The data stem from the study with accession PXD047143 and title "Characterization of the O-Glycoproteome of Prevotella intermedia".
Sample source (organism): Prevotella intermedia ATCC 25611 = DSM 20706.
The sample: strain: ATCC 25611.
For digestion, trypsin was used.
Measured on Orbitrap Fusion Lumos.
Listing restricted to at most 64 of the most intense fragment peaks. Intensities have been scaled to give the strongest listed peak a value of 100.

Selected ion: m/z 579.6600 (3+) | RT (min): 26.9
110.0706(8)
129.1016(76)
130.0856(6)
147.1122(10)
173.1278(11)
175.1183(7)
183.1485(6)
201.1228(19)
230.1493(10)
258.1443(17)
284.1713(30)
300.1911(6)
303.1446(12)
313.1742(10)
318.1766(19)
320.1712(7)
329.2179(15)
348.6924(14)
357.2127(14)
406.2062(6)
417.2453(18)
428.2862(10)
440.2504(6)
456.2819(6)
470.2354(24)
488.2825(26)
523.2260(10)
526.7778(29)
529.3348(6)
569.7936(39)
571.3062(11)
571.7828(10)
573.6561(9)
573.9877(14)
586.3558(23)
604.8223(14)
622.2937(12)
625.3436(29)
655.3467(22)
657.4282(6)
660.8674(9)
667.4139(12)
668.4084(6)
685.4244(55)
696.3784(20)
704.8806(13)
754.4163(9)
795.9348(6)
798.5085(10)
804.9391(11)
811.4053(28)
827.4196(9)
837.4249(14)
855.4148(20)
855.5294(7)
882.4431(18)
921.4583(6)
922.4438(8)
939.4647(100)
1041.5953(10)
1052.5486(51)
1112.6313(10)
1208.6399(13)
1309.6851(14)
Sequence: KTVVTGVIGADAHAVGNK
Est. probability: 99%
Modified residues: none
Monoisotopic mass: 1735.9581 Da
Mass error: +0.1 ppm
Matched intensity: 81%
Bond coverage: 16 of 17
Protein: Glutamate mutase sigma subunit (glmS, A0A0H5B3J6)
Observed mass: 1735.958 Da
Order not shown by the fragments: G16-N17
Peak annotations:
ion	m/z
y1	147.1122
y3	318.1766
y4	417.2453
y5	488.2825
y6	625.3436
y6++	313.1742
y7	696.3784
y7++	348.6924
y8	811.4053
y8++	406.2062
y9	882.4431
y10	939.4647
y10++	470.2354
y11	1052.5486
y11++	526.7778
y13	1208.6399
y13++	604.8223
y14	1309.6851
y14++	655.3467
y15++	704.8806
y16++	754.4163
y17++	804.9391
b2	230.1493
b3	329.2179
b4	428.2862
b5	529.3348
b6	586.3558
b7	685.4244
b8	798.5085
b9	855.5294
b11	1041.5953
b12	1112.6313
b14++	660.8674
b17++	795.9348
y1-H2O	129.1016
y1-NH3	130.0856
y10-H2O	921.4583
y10-NH3	922.4438
b7-H2O	667.4139
a7	657.4282
prec-H2O+++	573.6561
prec-NH3+++	573.9877
internal TV-CO	173.1278
internal TV	201.1228
internal VTG	258.1443
internal TVV	300.1911
internal VVTG	357.2127
H immonium	110.0706